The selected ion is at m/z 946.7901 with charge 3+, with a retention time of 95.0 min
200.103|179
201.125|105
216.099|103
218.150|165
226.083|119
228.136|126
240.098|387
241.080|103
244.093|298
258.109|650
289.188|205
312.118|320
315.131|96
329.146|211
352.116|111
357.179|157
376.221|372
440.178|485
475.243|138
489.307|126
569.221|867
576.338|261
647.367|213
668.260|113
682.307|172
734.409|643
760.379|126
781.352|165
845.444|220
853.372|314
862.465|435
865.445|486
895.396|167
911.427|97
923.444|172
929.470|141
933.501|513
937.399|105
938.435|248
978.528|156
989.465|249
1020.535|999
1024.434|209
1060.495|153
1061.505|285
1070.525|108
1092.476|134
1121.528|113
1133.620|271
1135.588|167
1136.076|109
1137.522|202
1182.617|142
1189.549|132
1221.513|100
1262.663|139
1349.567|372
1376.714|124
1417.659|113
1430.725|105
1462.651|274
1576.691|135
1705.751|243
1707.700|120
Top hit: (-17.03)-QAEQELSDAHEQLNELSAQSASLSAAK
Conf.: secure, 99%
Competing matches: none in contention
Molecular formula: C117H188N34O48 | Calculated monoisotopic mass: 2837.3315 Da | Precursor mass error: +6.0 ppm | Intensity explained: 71% | Bond coverage: 18 of 26 | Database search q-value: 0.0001 | Residues whose order the peaks leave open: Q1-E3, S7-E11, S20-A21, A26-K27
Labelled peaks: int. AQ (200.103); y_2-17 (201.125); int. QS (216.099); y_2 (218.150); int. NE-18 (226.083); int. LN (228.136); int. EQ-18 (240.098); int. NE (244.093); int. EQ (258.109); y_3 (289.188); b_3 (312.118); int. AEQ (329.146); int. LNE (357.179); y_4 (376.221); b_4 (440.178); y_5 (489.307); b_5 (569.221); y_6 (576.338); b_6 (682.307); y_8 (734.409); y_9-17 (845.444); b_15(2+) (853.372); y_9 (862.465); y_17-17(2+) (865.445); y_10 (933.501); b_9-18 (937.399); y_11 (1020.535); y_12 (1133.620); b_11 (1221.513); y_13 (1262.663); b_12 (1349.567); y_14 (1376.714); b_13 (1462.651); b_14 (1576.691); b_15 (1705.751)

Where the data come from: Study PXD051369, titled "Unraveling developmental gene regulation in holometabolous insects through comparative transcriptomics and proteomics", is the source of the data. The sample was sourced from Bombyx mori. Conditions of this sample: material: whole animal; time: pupa, day 3 post-pupation; stage: pupa. The peptides result from digestion with trypsin. Fragmentation was carried out by HCD, with Orbitrap Exploris 480 as the instrument.